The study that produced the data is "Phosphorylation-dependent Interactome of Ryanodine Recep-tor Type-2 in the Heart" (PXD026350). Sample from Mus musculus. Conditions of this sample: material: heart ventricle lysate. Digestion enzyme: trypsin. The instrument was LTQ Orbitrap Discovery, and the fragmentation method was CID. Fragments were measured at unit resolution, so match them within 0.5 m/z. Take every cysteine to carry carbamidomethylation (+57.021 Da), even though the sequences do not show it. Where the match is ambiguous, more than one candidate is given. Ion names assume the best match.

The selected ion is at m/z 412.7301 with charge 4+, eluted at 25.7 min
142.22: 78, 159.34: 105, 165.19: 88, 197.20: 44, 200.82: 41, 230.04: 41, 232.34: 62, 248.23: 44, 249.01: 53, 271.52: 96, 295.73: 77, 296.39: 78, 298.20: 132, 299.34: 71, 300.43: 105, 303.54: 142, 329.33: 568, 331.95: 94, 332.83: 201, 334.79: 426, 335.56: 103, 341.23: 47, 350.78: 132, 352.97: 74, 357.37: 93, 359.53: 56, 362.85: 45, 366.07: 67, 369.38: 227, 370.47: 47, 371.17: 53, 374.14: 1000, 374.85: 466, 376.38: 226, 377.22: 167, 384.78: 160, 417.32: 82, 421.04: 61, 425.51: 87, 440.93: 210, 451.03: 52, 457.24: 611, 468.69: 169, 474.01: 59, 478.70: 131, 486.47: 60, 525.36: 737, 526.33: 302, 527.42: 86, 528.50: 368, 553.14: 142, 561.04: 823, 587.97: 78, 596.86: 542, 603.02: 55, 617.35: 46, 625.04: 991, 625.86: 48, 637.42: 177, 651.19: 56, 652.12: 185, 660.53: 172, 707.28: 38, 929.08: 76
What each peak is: y2 (232.34); y3 (329.33); y3++ (165.19); y4++ (200.82); y5 (457.24); y6 (528.50); y7++ (300.43); y8++ (357.37); b8++ (468.69); b9++ (525.36); b9+++ (350.78); b10++ (561.04); b12++ (625.04); b12+++ (417.32); b13++ (660.53); b13+++ (440.93)
Rank 1: KLPKNEPQNAAGAPGR (99%)
Molecular formula: C70H118N24O22 | Theoretical neutral mass: 1646.8853 Da | Mass error: +3.7 ppm | Explained intensity: 44% | Backbone bonds with an ion: 7 of 15 | Protein's organism: Mus musculus | Neutral mass: 1646.891 Da | Residues whose order the peaks leave open: K1-Q8, G15-R16